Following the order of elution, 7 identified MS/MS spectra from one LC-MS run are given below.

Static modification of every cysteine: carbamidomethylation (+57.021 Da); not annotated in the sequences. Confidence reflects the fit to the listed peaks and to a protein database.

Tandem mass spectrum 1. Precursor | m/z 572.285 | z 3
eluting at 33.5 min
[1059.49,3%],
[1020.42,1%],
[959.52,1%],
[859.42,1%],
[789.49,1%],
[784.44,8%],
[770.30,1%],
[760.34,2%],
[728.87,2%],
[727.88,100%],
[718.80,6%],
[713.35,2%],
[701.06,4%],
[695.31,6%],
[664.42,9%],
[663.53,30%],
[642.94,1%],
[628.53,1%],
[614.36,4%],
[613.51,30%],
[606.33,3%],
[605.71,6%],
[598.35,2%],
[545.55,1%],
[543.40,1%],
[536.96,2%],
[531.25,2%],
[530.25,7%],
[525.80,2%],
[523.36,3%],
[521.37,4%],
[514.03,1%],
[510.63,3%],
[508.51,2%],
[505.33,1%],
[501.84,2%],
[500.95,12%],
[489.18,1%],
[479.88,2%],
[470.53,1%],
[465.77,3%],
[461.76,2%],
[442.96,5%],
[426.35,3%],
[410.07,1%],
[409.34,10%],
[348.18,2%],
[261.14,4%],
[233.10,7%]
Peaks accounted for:
500.95: y5
695.31: y7 +PP
348.18: y7^2
426.35: y8^2 +R
461.76: y9^2 +A
605.71: y11^2 +CQ
663.53: y12^2 +N[+0.9840]
727.88: y13^2 +E
784.44: y14^2 +L
523.36: y14^3
261.14: b2 +FL
510.63: b8^2
718.80: y13-18^2
233.10: a2
501.84: y5 iso1
What it could be:
1) FLEN[+0.9840]CQARPPPAGTR | strong
Calculated mass: 1713.8257 Da; Explained intensity: 63%; Backbone bonds with an ion: 8 of 14; Stretches of unproven order: C5-Q6, P11-R15

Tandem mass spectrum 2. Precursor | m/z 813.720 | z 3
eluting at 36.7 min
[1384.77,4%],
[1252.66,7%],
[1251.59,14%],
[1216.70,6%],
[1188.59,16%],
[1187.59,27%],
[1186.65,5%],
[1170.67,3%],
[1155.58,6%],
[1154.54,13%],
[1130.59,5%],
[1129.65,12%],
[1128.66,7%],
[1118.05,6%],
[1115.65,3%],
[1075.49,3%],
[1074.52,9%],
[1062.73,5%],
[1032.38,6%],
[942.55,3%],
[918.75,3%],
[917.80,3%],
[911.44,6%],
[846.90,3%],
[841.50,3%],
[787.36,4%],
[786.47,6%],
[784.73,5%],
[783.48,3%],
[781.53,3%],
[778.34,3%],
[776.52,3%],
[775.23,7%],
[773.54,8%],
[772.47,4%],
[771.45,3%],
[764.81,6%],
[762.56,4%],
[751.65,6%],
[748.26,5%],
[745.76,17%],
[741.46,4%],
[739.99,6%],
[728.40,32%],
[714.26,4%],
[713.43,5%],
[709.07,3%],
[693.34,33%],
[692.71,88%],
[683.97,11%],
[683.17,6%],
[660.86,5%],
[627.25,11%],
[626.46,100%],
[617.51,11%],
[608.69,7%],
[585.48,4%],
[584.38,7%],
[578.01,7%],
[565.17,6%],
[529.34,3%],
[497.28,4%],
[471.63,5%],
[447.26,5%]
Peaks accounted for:
447.26: y5
584.38: y6 +H
713.43: y7 +E
841.50: y8 +Q
942.55: y9 +T
1154.54: y11 +PD
578.01: y11^2
1251.59: y12 +P
626.46: y12^2
1062.73: y20^2
741.46: b7
911.44: b9 +GI
1074.52: b10 +Y
1187.59: b11 +L
617.51: y12-18^2
745.76: y21-18^3 or y21-17^3
1075.49: b10 iso1
1155.58: y11 iso1
1188.59: b11 iso1
1252.66: y12 iso1
What it could be:
1) SVQSSN[+0.9840]HGIYLPPDTQEHAGSGR via the M+1 peak | strong
2) SVQ[+0.9840]SSNHGIYLPPDTQEHAGSGR via the M+1 peak | very weak
Calculated mass: 2437.1258 Da; Explained intensity: 42%; Backbone bonds with an ion: 11 of 22; Stretches of unproven order: S1-Q3, S4-H7, G8-I9, P13-D14, A19-R23

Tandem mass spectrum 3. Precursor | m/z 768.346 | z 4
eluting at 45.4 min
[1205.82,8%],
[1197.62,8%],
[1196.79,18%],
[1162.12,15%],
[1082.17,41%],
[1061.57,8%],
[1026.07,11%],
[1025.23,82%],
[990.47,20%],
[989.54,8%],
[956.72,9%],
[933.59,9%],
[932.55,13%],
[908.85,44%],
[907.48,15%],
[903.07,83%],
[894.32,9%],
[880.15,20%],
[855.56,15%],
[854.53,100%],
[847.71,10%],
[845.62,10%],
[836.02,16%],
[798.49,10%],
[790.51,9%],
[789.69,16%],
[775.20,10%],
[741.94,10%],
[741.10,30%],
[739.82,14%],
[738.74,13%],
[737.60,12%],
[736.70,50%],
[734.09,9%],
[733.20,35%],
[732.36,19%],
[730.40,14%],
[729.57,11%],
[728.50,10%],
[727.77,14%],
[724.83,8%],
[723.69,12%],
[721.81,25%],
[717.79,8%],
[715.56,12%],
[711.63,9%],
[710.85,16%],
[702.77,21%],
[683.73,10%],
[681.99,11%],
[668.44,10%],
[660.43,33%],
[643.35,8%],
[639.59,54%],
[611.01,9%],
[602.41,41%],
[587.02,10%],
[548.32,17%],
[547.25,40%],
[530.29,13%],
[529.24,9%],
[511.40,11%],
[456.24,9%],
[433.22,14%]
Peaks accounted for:
433.22: y4
547.25: y5 +N
660.43: y6 +L
907.48: y8 +CS
511.40: y9^2 +N
681.99: y12^2 +PPF
732.36: b13^2
854.53: b15^2 +DE
903.07: b16^2 +P
602.41: b16^3
1025.23: b18^2 +PF
1082.17: b19^2 +N
1162.12: b20^2 +C
1205.82: b21^2 +S
908.85: b24^3 +LNS
530.29: y5-17
643.35: y6-17
730.40: y7-17 or y19^3
548.32: y5 iso1
What it could be:
1) LNLSHSETNVCAHDEPPFNCSLNSGNR via the M+1 peak | strong
Calculated mass: 3068.3465 Da; Explained intensity: 48%; Backbone bonds with an ion: 10 of 26; Stretches of unproven order: L1-H13, D14-E15, P17-F18, G25-R27

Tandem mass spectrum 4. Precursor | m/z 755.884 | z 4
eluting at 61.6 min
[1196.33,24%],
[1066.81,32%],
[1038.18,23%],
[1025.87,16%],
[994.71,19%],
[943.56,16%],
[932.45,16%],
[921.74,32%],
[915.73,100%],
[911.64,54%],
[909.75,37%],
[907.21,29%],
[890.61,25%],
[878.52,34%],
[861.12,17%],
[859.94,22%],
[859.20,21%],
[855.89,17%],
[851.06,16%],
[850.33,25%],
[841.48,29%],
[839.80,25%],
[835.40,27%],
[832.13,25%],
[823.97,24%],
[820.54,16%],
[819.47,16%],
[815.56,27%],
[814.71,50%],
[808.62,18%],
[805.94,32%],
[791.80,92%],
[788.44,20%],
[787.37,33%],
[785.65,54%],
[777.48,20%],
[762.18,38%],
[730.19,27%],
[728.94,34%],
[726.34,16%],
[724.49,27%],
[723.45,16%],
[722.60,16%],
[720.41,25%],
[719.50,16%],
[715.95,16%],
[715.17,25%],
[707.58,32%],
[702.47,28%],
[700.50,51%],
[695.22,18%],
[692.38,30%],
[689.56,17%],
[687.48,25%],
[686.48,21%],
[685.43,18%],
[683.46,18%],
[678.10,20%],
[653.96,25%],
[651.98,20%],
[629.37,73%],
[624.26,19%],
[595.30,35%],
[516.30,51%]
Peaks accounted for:
516.30: y4
629.37: y5 +L
700.50: y6 +A
787.37: y7 +S
695.22: y13^2
823.97: y15^2 +EE
921.74: y25^3
685.43: b6
943.56: b8 +EE
595.30: b10^2 +VM[+15.9949]
651.98: b11^2 +L
994.71: b17^2
1038.18: b18^2 +S
692.38: b18^3
1066.81: b19^2 +G
1196.33: b22^2 +TSA
878.52: b24^3 +LE
911.64: b25^3 +V
788.44: y7 iso1
What it could be:
1) AWIDKAEEVM[+15.9949]LAEENKNSGTSALEVLR via the M+1 peak | very strong
Calculated mass: 3018.4968 Da; Explained intensity: 33%; Backbone bonds with an ion: 16 of 26; Stretches of unproven order: A1-W2, I3-A6, V9-M10, N15-N17, L26-R27

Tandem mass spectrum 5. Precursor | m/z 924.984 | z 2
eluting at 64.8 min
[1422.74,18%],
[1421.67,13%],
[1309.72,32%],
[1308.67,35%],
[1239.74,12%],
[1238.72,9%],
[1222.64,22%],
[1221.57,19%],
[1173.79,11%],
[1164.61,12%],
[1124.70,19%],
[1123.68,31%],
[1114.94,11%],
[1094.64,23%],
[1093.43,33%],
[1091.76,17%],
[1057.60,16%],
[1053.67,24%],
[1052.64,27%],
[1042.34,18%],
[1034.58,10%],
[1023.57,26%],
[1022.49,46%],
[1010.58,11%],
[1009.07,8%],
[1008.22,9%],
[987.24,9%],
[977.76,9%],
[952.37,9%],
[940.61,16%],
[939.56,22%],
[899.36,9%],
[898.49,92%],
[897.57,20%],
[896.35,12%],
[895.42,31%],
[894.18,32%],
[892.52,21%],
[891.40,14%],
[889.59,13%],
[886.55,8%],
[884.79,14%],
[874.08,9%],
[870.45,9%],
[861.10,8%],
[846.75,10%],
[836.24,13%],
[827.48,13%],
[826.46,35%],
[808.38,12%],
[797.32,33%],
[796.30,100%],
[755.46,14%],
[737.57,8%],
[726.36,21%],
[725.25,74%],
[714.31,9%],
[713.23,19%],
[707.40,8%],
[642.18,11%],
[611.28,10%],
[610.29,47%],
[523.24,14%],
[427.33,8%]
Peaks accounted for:
523.24: y4
610.29: y5 +S
725.25: y6 +D
796.30: y7 +A
1022.49: y9 +LL
1093.43: y10 +A
1164.61: y11 +A
1221.57: y12 +G
1308.67: y13 +S
1421.67: y14 +I
427.33: b4
755.46: b8
826.46: b9 +A
939.56: b10 +L
1052.64: b11 +L
1123.68: b12 +A
1238.72: b13 +D
891.40: y8-18
808.38: b9-18
1034.58: b11-18
611.28: y5 iso1
726.36: y6 iso1
797.32: y7 iso1
827.48: b9 iso1
940.61: b10 iso1
1023.57: y9 iso1
1124.70: b12 iso1
1309.72: y13 iso1
What it could be:
1) LEAIISGAALLADSSCTR via the M+1 peak | very strong
Calculated mass: 1846.9459 Da; Explained intensity: 56%; Backbone bonds with an ion: 11 of 17; Stretches of unproven order: L1-I4, S15-R18

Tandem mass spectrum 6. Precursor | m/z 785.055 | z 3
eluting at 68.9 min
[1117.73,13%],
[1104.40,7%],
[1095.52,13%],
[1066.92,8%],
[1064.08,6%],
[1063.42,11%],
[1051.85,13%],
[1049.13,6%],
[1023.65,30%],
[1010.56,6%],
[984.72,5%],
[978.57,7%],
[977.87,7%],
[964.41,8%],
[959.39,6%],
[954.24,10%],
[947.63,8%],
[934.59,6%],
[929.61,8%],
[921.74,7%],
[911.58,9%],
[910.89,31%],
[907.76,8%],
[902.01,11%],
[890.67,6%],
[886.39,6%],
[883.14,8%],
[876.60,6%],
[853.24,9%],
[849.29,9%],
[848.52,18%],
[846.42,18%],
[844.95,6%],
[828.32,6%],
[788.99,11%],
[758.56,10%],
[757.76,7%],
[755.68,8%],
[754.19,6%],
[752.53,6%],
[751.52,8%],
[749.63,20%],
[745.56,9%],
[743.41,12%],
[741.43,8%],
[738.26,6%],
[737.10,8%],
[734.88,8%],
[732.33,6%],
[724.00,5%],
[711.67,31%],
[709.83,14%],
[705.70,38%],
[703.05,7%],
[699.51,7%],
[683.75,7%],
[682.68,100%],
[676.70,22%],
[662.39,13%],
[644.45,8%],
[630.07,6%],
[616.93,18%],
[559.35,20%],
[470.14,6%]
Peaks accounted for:
848.52: y7
947.63: y8 +V
1117.73: y10 +GL
559.35: y10^2
616.93: y11^2 +N[+0.9840]
709.83: y12^2 +W
788.99: y14^2 +GT
910.89: y16^2 +ED
1023.65: y18^2 +PQ
682.68: y18^3
711.67: y19^3 +S
1095.52: y20^2 +G
929.61: y8-18
902.01: y16-18^2
662.39: y5 or b6
846.42: b16^2 or y15^2
What it could be:
1) YGSPQEDGTWN[+0.9840]GLVGELVFKR | very strong
Calculated mass: 2352.1386 Da; Explained intensity: 46%; Backbone bonds with an ion: 10 of 20; Stretches of unproven order: P4-Q5, E6-D7, G8-T9, G12-L13, G15-R21

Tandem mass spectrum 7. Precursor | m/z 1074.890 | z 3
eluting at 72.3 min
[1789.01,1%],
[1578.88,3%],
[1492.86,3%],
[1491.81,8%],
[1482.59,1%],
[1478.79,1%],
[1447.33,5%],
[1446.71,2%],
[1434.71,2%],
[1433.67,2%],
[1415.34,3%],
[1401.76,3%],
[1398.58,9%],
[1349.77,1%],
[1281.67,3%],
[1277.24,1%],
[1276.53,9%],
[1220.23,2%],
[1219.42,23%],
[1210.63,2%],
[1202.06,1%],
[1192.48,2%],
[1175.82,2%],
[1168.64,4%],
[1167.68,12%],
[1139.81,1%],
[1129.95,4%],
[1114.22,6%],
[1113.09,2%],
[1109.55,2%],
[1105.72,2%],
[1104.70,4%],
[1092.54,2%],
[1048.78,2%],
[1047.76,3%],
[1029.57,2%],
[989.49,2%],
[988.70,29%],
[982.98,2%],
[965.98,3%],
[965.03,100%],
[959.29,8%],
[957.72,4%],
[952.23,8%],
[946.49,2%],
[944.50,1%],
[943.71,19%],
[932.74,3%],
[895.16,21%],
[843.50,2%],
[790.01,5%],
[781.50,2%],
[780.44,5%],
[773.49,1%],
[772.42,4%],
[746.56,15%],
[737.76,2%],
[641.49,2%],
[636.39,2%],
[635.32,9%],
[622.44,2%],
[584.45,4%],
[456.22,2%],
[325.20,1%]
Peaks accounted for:
635.32: y5
772.42: y6 +H
843.50: y7 +A
1167.68: y10 +PLN
584.45: y10^2
1281.67: y11 +N
641.49: y11^2
1491.81: y13 +PL
746.56: y13^2
1578.88: y14 +S
790.01: y14^2
1789.01: y16 +PL
895.16: y16^2
952.23: y17^2 +N
1114.22: y20^2 +NPL
1219.42: y22^2 +PL
1276.53: y23^2 +N
1398.58: y25^2 +PM[+15.9949]
932.74: y25^3
1446.71: y26^2 +P
965.03: y26^3
988.70: y27^3 +A
1109.55: b10
1433.67: b13 +PLN
959.29: y26-17^3 or y26-18^3
636.39: y5 iso1
773.49: y6 iso1
1168.64: y10 iso1
1434.71: b13 iso1
1492.86: y13 iso1
What it could be:
1) EEAPPM[+15.9949]NPLNPLNPLSPLNPLNAHPSLYR via the M+1 peak | strong
Calculated mass: 3220.6339 Da; Explained intensity: 76%; Backbone bonds with an ion: 16 of 28; Stretches of unproven order: P5-M6, P8-L9, P11-L12, P14-L15, P17-L18, P20-N22, P25-R29

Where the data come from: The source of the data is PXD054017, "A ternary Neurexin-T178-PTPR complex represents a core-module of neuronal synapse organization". Organisms in this study: Mus musculus and Rattus norvegicus. The protein sample was treated with trypsin for digestion. Fragmentation | CID. Fragments were measured at unit resolution, so match them within 0.5 m/z.